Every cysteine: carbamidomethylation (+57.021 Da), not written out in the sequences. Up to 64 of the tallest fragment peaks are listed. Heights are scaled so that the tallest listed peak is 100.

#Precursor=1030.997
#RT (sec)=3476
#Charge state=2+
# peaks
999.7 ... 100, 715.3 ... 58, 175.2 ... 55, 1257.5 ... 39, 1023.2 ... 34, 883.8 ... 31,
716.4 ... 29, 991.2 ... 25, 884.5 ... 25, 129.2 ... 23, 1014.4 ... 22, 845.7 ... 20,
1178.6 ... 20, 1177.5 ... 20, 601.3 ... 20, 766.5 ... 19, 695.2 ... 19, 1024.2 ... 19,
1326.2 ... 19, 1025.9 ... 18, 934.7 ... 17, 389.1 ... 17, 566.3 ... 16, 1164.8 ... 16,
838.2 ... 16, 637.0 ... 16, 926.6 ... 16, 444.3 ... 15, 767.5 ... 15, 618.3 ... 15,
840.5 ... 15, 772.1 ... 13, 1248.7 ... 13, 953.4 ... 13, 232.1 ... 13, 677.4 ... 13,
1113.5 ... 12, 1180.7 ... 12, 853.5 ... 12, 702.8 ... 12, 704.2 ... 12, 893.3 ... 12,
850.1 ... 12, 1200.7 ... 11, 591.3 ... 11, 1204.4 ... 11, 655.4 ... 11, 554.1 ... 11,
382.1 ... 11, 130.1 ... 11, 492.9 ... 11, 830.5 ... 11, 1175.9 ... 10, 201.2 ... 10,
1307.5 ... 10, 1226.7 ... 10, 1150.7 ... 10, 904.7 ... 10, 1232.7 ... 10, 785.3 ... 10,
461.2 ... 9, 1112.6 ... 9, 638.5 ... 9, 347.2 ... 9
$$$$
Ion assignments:
- y1, 175.2
- y4, 566.3
- y7, 883.8
- y10, 1248.7
- b3, 389.1
- b5, 655.4
- b10, 1178.6
- a7, 785.3
Candidates, best first:
1. M(+15.99)LQHETGHLDGFLYLDR [0.90]
Modifications: oxidation on M1
Elemental formula: C91H137N25O28S
Calculated monoisotopic mass: 2059.9786 Da
Intensity explained: 15%
Taxon: Mycolicibacterium smegmatis
Precursor neutral mass: 2059.979 Da
Residues whose order the peaks leave open: M1-Q3, H4-E5, T6-G7, H8-D10, G11-L13, Y14-D16

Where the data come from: Sample source (organism): Mycolicibacterium smegmatis. Experimental condition: material: whole cells; medium: Middlebrook 7H9; time: mid-exponential phase (OD600 0.8); genotype: nagA deletion mutant. Proteins were cut into peptides with trypsin. These spectra were measured on Orbitrap Fusion. The fragment scans are low resolution (about ±0.5 m/z).